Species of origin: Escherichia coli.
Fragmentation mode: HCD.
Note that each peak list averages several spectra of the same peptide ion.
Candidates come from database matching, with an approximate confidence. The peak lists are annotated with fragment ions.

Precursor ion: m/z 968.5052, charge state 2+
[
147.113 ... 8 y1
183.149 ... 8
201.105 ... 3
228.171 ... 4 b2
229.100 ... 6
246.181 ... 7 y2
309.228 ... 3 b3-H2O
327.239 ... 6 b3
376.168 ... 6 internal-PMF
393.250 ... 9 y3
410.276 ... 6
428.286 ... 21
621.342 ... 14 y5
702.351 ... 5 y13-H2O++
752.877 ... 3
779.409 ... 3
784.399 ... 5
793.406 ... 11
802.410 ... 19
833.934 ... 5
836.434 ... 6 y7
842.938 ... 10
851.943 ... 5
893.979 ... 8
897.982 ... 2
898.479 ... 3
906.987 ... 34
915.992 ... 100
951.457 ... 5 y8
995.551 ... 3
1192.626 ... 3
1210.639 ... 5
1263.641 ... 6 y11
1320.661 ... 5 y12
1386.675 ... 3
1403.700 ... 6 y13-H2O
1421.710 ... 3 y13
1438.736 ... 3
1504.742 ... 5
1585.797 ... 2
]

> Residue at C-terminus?
K = lysine.

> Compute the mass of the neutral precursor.
The expression (m/z − 1.00728) × 2 evaluates to 1934.996 Da.

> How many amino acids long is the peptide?
Length: 17 residues.

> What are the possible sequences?
KVVM(cam)TGPSKDNTPMFVK, probability 99%

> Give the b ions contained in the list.
b2 and b3.